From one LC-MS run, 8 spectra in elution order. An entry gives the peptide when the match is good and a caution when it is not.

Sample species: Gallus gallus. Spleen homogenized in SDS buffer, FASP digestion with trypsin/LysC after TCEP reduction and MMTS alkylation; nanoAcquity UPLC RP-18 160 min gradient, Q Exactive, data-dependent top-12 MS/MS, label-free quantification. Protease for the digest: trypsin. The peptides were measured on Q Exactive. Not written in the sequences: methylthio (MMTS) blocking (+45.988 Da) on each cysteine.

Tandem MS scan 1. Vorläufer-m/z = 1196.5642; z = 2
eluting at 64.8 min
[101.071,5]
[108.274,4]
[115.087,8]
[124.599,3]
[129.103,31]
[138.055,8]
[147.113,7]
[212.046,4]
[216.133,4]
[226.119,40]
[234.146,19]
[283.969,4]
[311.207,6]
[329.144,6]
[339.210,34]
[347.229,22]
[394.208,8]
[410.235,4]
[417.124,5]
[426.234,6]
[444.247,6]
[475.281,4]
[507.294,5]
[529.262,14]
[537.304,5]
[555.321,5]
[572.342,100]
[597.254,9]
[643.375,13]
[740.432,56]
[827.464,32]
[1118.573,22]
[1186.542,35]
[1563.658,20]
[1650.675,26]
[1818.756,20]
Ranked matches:
* LKDGDEGPNTGGMGAYSPAPQISK picked at isotope +2	60%
* LKDGDEGPN(deam)TGGMGAYSPAPQISK picked at isotope +1	30%
Either deamidation, or the instrument picked a heavier isotope.
Precursor neutral mass: 2391.114 Da (M+2 peak)
Annotation, taking the likeliest candidate:
[101.071,5] <Imm-Q>
[108.274,4] <?>
[115.087,8] <?>
[124.599,3] <?>
[129.103,31] <y1-H2O>
[138.055,8] <?>
[147.113,7] <y1>
[212.046,4] <?>
[216.133,4] <y2-H2O>
[226.119,40] <int PQ>
[234.146,19] <y2>
[283.969,4] <?>
[311.207,6] <?>
[329.144,6] <?>
[339.210,34] <?>
[347.229,22] <y3>
[394.208,8] <int PAPQ>
[410.235,4] <?>
[417.124,5] <int DGDE>
[426.234,6] <int PQIS>
[444.247,6] <?>
[475.281,4] <y4>
[507.294,5] <int PAPQI>
[529.262,14] <b5>
[537.304,5] <?>
[555.321,5] <y5-NH3>
[572.342,100] <y5>
[597.254,9] <?>
[643.375,13] <y6>
[740.432,56] <y7>
[827.464,32] <y8>
[1118.573,22] <y11>
[1186.542,35] <?>
[1563.658,20] <b16>
[1650.675,26] <?>
[1818.756,20] <?>

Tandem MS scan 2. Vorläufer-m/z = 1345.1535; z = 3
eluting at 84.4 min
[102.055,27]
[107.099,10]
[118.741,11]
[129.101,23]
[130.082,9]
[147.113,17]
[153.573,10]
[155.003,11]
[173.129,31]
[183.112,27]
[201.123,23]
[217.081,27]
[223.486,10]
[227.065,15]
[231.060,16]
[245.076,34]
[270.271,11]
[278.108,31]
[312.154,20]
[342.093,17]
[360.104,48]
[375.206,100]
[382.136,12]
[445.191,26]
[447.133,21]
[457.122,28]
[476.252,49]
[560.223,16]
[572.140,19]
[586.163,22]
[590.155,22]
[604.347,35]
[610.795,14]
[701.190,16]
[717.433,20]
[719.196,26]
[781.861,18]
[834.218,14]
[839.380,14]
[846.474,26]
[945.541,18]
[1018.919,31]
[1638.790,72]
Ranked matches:
* LSEDDEDDDEDEDDDEDDEDDLDDDEEEIKTPMK picked at isotope +1	90%
Modified residues: none; Calculated monoisotopic mass: 4031.4401 Da; Precursor neutral mass: 4032.439 Da (M+1 peak)
Annotation:
[102.055,27] <Imm-E>
[107.099,10] <?>
[118.741,11] <?>
[129.101,23] <y1-H2O>
[130.082,9] <?>
[147.113,17] <y1>
[153.573,10] <?>
[155.003,11] <?>
[173.129,31] <a2>
[183.112,27] <b2-H2O>
[201.123,23] <b2>
[217.081,27] <int SE>
[223.486,10] <?>
[227.065,15] <int ED-H2O>
[231.060,16] <int DD>
[245.076,34] <int ED>
[270.271,11] <?>
[278.108,31] <?>
[312.154,20] <b3-H2O>
[342.093,17] <int EDD-H2O>
[360.104,48] <int EDD>
[375.206,100] <y3>
[382.136,12] <?>
[445.191,26] <b4>
[447.133,21] <int SEDD>
[457.122,28] <?>
[476.252,49] <y4>
[560.223,16] <b5>
[572.140,19] <?>
[586.163,22] <?>
[590.155,22] <?>
[604.347,35] <y5>
[610.795,14] <?>
[701.190,16] <?>
[717.433,20] <y6>
[719.196,26] <?>
[781.861,18] <y13(2+)>
[834.218,14] <?>
[839.380,14] <y14(2+)>
[846.474,26] <y7>
[945.541,18] <?>
[1018.919,31] <y17(2+)>
[1638.790,72] <?>

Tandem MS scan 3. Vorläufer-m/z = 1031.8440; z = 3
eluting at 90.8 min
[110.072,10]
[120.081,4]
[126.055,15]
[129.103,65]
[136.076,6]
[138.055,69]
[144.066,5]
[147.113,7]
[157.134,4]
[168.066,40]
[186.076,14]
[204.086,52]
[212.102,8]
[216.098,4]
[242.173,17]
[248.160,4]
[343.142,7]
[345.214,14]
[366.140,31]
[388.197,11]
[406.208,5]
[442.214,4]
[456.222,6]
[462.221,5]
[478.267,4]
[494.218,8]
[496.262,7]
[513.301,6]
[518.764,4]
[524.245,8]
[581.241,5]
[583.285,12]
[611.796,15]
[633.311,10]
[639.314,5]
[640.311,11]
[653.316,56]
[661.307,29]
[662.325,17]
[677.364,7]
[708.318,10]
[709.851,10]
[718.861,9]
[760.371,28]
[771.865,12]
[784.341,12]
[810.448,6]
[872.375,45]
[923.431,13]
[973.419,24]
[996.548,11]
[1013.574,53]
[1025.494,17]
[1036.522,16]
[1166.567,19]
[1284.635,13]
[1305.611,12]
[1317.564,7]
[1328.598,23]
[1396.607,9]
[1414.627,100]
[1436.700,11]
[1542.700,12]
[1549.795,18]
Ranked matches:
* ALSDHHVYLEGTLLKPNMVTPGHSCPTK picked at isotope +2	99%
Modified residues: only the fixed ones; Calculated monoisotopic mass: 3090.5089 Da; Precursor neutral mass: 3092.510 Da (M+2 peak)
Annotation:
[110.072,10] <Imm-H>
[120.081,4] <?>
[126.055,15] <?>
[129.103,65] <y1-H2O>
[136.076,6] <Imm-Y>
[138.055,69] <?>
[144.066,5] <?>
[147.113,7] <y1>
[157.134,4] <a2>
[168.066,40] <?>
[186.076,14] <?>
[204.086,52] <?>
[212.102,8] <int PN>
[216.098,4] <?>
[242.173,17] <?>
[248.160,4] <y2>
[343.142,7] <int PNM>
[345.214,14] <y3>
[366.140,31] <?>
[388.197,11] <?>
[406.208,5] <?>
[442.214,4] <int PNMV>
[456.222,6] <?>
[462.221,5] <b8(2+)>
[478.267,4] <?>
[494.218,8] <?>
[496.262,7] <?>
[513.301,6] <?>
[518.764,4] <b9(2+)>
[524.245,8] <b5>
[581.241,5] <y5>
[583.285,12] <b10(2+)>
[611.796,15] <b11(2+)>
[633.311,10] <a6>
[639.314,5] <?>
[640.311,11] <int PNMVTP>
[653.316,56] <b12-H2O(2+)>
[661.307,29] <b6>
[662.325,17] <b12(2+)>
[677.364,7] <?>
[708.318,10] <?>
[709.851,10] <b13-H2O(2+)>
[718.861,9] <b13(2+)>
[760.371,28] <b7>
[771.865,12] <y14(2+)>
[784.341,12] <?>
[810.448,6] <?>
[872.375,45] <y8>
[923.431,13] <b8>
[973.419,24] <y9>
[996.548,11] <?>
[1013.574,53] <?>
[1025.494,17] <precursor-NH3(3+)>
[1036.522,16] <b9>
[1166.567,19] <y21(2+)>
[1284.635,13] <y23(2+)>
[1305.611,12] <b12-H2O>
[1317.564,7] <y12>
[1328.598,23] <?>
[1396.607,9] <y13-H2O>
[1414.627,100] <y13>
[1436.700,11] <b13>
[1542.700,12] <y14>
[1549.795,18] <b14>

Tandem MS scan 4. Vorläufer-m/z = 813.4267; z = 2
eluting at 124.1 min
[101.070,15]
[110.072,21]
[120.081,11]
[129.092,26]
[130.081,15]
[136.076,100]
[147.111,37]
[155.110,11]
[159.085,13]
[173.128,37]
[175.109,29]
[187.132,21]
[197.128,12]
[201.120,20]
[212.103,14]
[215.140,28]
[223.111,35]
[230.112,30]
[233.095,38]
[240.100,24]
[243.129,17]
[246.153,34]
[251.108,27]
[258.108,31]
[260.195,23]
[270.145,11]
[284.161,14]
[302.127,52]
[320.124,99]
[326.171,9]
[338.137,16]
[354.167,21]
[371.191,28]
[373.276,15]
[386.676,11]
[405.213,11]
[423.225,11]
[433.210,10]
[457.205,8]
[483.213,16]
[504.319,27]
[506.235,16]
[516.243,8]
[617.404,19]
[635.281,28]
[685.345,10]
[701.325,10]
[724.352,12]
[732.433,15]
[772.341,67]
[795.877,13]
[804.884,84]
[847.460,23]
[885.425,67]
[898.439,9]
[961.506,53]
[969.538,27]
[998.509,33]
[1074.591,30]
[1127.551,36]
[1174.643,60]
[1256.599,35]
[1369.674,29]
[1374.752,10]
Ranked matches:
* YSSITLNN(deam)DIMLIK	98%
Modified residues: deamidation on N8; Calculated monoisotopic mass: 1624.8382 Da; Precursor neutral mass: 1624.839 Da
Annotation:
[101.070,15] <?>
[110.072,21] <?>
[120.081,11] <?>
[129.092,26] <?>
[130.081,15] <?>
[136.076,100] <Imm-Y>
[147.111,37] <y1>
[155.110,11] <?>
[159.085,13] <?>
[173.128,37] <?>
[175.109,29] <?>
[187.132,21] <?>
[197.128,12] <?>
[201.120,20] <?>
[212.103,14] <?>
[215.140,28] <?>
[223.111,35] <a2>
[230.112,30] <?>
[233.095,38] <b2-H2O>
[240.100,24] <?>
[243.129,17] <?>
[246.153,34] <?>
[251.108,27] <b2>
[258.108,31] <?>
[260.195,23] <y2>
[270.145,11] <?>
[284.161,14] <?>
[302.127,52] <?>
[320.124,99] <b3-H2O>
[326.171,9] <?>
[338.137,16] <b3>
[354.167,21] <?>
[371.191,28] <?>
[373.276,15] <y3>
[386.676,11] <?>
[405.213,11] <?>
[423.225,11] <?>
[433.210,10] <b4-H2O>
[457.205,8] <?>
[483.213,16] <?>
[504.319,27] <y4>
[506.235,16] <?>
[516.243,8] <?>
[617.404,19] <y5>
[635.281,28] <?>
[685.345,10] <?>
[701.325,10] <?>
[724.352,12] <?>
[732.433,15] <y6>
[772.341,67] <?>
[795.877,13] <?>
[804.884,84] <?>
[847.460,23] <y7>
[885.425,67] <?>
[898.439,9] <?>
[961.506,53] <y8>
[969.538,27] <?>
[998.509,33] <?>
[1074.591,30] <y9>
[1127.551,36] <?>
[1174.643,60] <?>
[1256.599,35] <?>
[1369.674,29] <?>
[1374.752,10] <?>

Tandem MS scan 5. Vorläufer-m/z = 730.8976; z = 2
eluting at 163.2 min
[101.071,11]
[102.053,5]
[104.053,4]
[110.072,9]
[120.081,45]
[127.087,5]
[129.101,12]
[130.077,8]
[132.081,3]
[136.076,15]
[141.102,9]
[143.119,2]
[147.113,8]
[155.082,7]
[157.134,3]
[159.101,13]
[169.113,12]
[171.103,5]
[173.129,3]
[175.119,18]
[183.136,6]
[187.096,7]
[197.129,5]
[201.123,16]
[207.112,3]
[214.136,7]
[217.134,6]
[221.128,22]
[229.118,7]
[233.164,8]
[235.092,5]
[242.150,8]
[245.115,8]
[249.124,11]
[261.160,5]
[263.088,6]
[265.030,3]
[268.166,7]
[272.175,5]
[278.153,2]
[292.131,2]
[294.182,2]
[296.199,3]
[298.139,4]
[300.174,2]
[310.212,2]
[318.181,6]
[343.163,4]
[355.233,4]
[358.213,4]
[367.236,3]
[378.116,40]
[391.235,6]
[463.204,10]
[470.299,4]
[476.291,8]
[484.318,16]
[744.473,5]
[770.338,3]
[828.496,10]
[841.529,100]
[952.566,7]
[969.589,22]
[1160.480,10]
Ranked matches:
* LCDIQPFLPVLR picked at isotope +1	99%
Modified residues: only the fixed ones; Calculated monoisotopic mass: 1458.7727 Da; Precursor neutral mass: 1459.781 Da (M+1 peak)
Annotation:
[101.071,11] <Imm-Q>
[102.053,5] <?>
[104.053,4] <?>
[110.072,9] <?>
[120.081,45] <Imm-F>
[127.087,5] <?>
[129.101,12] <?>
[130.077,8] <?>
[132.081,3] <?>
[136.076,15] <?>
[141.102,9] <?>
[143.119,2] <?>
[147.113,8] <?>
[155.082,7] <?>
[157.134,3] <?>
[159.101,13] <?>
[169.113,12] <?>
[171.103,5] <?>
[173.129,3] <?>
[175.119,18] <y1>
[183.136,6] <?>
[187.096,7] <?>
[197.129,5] <int PV>
[201.123,16] <int DI-CO>
[207.112,3] <?>
[214.136,7] <?>
[217.134,6] <?>
[221.128,22] <?>
[229.118,7] <int DI>
[233.164,8] <int FL-CO>
[235.092,5] <a2>
[242.150,8] <int IQ>
[245.115,8] <?>
[249.124,11] <?>
[261.160,5] <int FL>
[263.088,6] <b2>
[265.030,3] <int CD>
[268.166,7] <?>
[272.175,5] <?>
[278.153,2] <?>
[292.131,2] <?>
[294.182,2] <?>
[296.199,3] <?>
[298.139,4] <?>
[300.174,2] <?>
[310.212,2] <int LPV>
[318.181,6] <?>
[343.163,4] <?>
[355.233,4] <?>
[358.213,4] <int PFL>
[367.236,3] <?>
[378.116,40] <b3>
[391.235,6] <?>
[463.204,10] <?>
[470.299,4] <?>
[476.291,8] <?>
[484.318,16] <?>
[744.473,5] <y6>
[770.338,3] <?>
[828.496,10] <?>
[841.529,100] <y7>
[952.566,7] <y8-NH3>
[969.589,22] <y8>
[1160.480,10] <?>

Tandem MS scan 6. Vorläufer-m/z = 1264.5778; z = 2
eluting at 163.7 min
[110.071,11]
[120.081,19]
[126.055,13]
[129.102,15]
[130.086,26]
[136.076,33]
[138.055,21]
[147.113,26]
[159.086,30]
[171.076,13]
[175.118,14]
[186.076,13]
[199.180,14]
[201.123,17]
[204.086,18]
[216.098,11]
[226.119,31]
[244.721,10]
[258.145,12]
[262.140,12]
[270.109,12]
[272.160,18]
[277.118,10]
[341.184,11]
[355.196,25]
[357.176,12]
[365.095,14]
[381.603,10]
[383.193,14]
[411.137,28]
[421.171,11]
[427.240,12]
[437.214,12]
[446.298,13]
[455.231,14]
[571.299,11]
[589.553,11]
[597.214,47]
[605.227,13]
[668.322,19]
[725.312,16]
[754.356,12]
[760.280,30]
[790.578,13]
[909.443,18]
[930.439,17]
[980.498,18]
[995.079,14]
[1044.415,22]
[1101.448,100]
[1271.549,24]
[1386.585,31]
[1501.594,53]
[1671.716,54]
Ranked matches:
* TGLSNPDGLAVDWVGGNLYWCDK picked at isotope +2	98%
Modified residues: only the fixed ones; Calculated monoisotopic mass: 2525.1355 Da; Precursor neutral mass: 2527.141 Da (M+2 peak)
Annotation:
[110.071,11] <?>
[120.081,19] <?>
[126.055,13] <?>
[129.102,15] <y1-H2O>
[130.086,26] <y1-NH3>
[136.076,33] <Imm-Y>
[138.055,21] <?>
[147.113,26] <y1>
[159.086,30] <?>
[171.076,13] <?>
[175.118,14] <?>
[186.076,13] <?>
[199.180,14] <?>
[201.123,17] <int LS>
[204.086,18] <?>
[216.098,11] <?>
[226.119,31] <?>
[244.721,10] <?>
[258.145,12] <int GLS>
[262.140,12] <y2>
[270.109,12] <int PDG>
[272.160,18] <b3>
[277.118,10] <?>
[341.184,11] <b4-H2O>
[355.196,25] <?>
[357.176,12] <int DGLA>
[365.095,14] <?>
[381.603,10] <?>
[383.193,14] <int PDGL>
[411.137,28] <y3>
[421.171,11] <?>
[427.240,12] <?>
[437.214,12] <?>
[446.298,13] <?>
[455.231,14] <b5-H2O>
[571.299,11] <?>
[589.553,11] <?>
[597.214,47] <y4>
[605.227,13] <?>
[668.322,19] <?>
[725.312,16] <b8-NH3>
[754.356,12] <?>
[760.280,30] <y5>
[790.578,13] <?>
[909.443,18] <?>
[930.439,17] <?>
[980.498,18] <?>
[995.079,14] <?>
[1044.415,22] <y8>
[1101.448,100] <y9>
[1271.549,24] <?>
[1386.585,31] <y11>
[1501.594,53] <?>
[1671.716,54] <y14>

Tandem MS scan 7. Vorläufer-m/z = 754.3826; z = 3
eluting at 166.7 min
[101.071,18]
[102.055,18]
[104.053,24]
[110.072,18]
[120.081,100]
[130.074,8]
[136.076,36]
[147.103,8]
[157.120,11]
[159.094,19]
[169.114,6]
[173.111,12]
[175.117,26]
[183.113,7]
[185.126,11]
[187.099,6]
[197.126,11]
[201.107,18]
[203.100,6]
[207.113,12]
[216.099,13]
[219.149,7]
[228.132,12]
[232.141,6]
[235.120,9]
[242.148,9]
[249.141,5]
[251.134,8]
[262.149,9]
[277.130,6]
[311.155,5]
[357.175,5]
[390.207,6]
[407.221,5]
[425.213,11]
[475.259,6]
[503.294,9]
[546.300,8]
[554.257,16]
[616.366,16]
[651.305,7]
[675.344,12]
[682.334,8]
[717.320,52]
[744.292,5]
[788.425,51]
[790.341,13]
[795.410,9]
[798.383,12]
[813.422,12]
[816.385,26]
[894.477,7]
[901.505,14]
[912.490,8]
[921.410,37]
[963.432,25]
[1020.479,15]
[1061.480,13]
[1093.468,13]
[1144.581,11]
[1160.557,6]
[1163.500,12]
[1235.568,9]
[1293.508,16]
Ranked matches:
* QITVEELVLSQVMDEATAQR picked at isotope +1	60%
* QITVEELVLSQ(deam)VMDEATAQR	30%
Either deamidation, or the instrument picked a heavier isotope.
Precursor neutral mass: 2260.126 Da (M+1 peak)
Annotation, taking the likeliest candidate:
[101.071,18] <a1>
[102.055,18] <Imm-E>
[104.053,24] <Imm-M>
[110.072,18] <?>
[120.081,100] <?>
[130.074,8] <?>
[136.076,36] <?>
[147.103,8] <?>
[157.120,11] <?>
[159.094,19] <?>
[169.114,6] <?>
[173.111,12] <?>
[175.117,26] <y1>
[183.113,7] <?>
[185.126,11] <?>
[187.099,6] <?>
[197.126,11] <?>
[201.107,18] <?>
[203.100,6] <?>
[207.113,12] <?>
[216.099,13] <?>
[219.149,7] <?>
[228.132,12] <?>
[232.141,6] <?>
[235.120,9] <?>
[242.148,9] <b2>
[249.141,5] <?>
[251.134,8] <?>
[262.149,9] <?>
[277.130,6] <?>
[311.155,5] <?>
[357.175,5] <?>
[390.207,6] <?>
[407.221,5] <?>
[425.213,11] <?>
[475.259,6] <y4>
[503.294,9] <?>
[546.300,8] <y5>
[554.257,16] <?>
[616.366,16] <?>
[651.305,7] <?>
[675.344,12] <y6>
[682.334,8] <b6-H2O>
[717.320,52] <?>
[744.292,5] <?>
[788.425,51] <?>
[790.341,13] <?>
[795.410,9] <b7-H2O>
[798.383,12] <?>
[813.422,12] <b7>
[816.385,26] <?>
[894.477,7] <b8-H2O>
[901.505,14] <?>
[912.490,8] <b8>
[921.410,37] <y8>
[963.432,25] <?>
[1020.479,15] <y9>
[1061.480,13] <?>
[1093.468,13] <?>
[1144.581,11] <?>
[1160.557,6] <?>
[1163.500,12] <?>
[1235.568,9] <y11>
[1293.508,16] <?>

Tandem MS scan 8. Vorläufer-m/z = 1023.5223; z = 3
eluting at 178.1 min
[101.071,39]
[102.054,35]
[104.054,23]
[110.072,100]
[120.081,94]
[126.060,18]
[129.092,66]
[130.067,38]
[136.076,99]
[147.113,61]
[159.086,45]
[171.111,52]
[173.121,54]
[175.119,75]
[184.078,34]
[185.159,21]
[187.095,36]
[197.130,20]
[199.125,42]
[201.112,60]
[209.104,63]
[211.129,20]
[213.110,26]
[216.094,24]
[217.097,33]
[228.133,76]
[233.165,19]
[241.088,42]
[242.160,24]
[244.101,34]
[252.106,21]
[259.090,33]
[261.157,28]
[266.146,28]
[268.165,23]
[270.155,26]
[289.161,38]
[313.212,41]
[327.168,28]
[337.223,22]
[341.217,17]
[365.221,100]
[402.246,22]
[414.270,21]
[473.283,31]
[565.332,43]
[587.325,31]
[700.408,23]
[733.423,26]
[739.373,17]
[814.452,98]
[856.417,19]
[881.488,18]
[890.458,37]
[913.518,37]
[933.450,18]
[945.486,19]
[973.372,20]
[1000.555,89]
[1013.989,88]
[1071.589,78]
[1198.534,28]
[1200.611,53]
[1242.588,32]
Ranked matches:
* TVPPAVPGITFLSGGQ(deam)SEEEASVNLNAINR	65%
* TVPPAVPGITFLSGGQSEEEASVNLNAINR picked at isotope +1	25%
Either deamidation, or the instrument picked a heavier isotope.
Precursor neutral mass: 3067.545 Da
Annotation, taking the likeliest candidate:
[101.071,39] <?>
[102.054,35] <Imm-E>
[104.054,23] <?>
[110.072,100] <?>
[120.081,94] <Imm-F>
[126.060,18] <?>
[129.092,66] <?>
[130.067,38] <?>
[136.076,99] <?>
[147.113,61] <?>
[159.086,45] <?>
[171.111,52] <?>
[173.121,54] <?>
[175.119,75] <y1>
[184.078,34] <?>
[185.159,21] <?>
[187.095,36] <?>
[197.130,20] <?>
[199.125,42] <?>
[201.112,60] <?>
[209.104,63] <?>
[211.129,20] <?>
[213.110,26] <?>
[216.094,24] <?>
[217.097,33] <?>
[228.133,76] <?>
[233.165,19] <?>
[241.088,42] <?>
[242.160,24] <?>
[244.101,34] <?>
[252.106,21] <?>
[259.090,33] <?>
[261.157,28] <?>
[266.146,28] <?>
[268.165,23] <int PAV>
[270.155,26] <?>
[289.161,38] <y2>
[313.212,41] <?>
[327.168,28] <?>
[337.223,22] <?>
[341.217,17] <?>
[365.221,100] <int VPPA>
[402.246,22] <y3>
[414.270,21] <?>
[473.283,31] <y4>
[565.332,43] <b6>
[587.325,31] <y5>
[700.408,23] <y6>
[733.423,26] <?>
[739.373,17] <?>
[814.452,98] <y7>
[856.417,19] <?>
[881.488,18] <?>
[890.458,37] <?>
[913.518,37] <y8>
[933.450,18] <?>
[945.486,19] <?>
[973.372,20] <?>
[1000.555,89] <y9>
[1013.989,88] <?>
[1071.589,78] <y10>
[1198.534,28] <?>
[1200.611,53] <?>
[1242.588,32] <?>